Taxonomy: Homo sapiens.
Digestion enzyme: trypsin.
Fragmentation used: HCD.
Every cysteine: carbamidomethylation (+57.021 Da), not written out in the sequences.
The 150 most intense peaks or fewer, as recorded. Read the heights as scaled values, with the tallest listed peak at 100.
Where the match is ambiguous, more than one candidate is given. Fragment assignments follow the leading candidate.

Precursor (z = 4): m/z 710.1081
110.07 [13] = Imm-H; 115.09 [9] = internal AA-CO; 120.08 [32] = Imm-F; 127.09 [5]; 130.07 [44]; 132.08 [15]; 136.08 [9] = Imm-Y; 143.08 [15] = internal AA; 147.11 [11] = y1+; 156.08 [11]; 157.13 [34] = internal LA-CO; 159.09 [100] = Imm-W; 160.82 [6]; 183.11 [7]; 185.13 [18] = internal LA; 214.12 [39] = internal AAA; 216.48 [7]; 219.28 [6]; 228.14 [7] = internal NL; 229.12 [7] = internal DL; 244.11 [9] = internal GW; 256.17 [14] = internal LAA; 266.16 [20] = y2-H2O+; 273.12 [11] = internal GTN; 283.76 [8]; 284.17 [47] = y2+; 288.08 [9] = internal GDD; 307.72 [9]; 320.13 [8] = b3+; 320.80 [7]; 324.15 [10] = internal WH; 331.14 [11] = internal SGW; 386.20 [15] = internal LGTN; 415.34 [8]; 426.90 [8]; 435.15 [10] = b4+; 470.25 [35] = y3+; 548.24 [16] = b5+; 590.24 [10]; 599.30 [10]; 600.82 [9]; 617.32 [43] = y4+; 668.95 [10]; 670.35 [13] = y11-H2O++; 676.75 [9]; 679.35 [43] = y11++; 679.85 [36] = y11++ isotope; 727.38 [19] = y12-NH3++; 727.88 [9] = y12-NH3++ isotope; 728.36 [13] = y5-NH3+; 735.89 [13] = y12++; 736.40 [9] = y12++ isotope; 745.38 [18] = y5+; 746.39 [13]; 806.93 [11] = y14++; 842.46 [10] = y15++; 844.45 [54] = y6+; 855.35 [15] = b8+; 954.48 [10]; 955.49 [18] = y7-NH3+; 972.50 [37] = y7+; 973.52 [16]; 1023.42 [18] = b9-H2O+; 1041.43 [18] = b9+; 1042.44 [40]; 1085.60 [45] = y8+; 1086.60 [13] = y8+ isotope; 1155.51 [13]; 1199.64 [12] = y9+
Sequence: FGDDLYSGWLAAALGTNLQVQFWHK (confident)
Modified residues: none | Theoretical neutral mass: 2836.3973 Da | Cleavages seen: 18 of 24 | Source protein: Deoxyribonuclease-2-alpha (DNASE2, O00115) | Organism: Homo sapiens | Neutral mass: 2836.403 Da | Stretches of unproven order: F1-D3, Y6-G8, G15-T16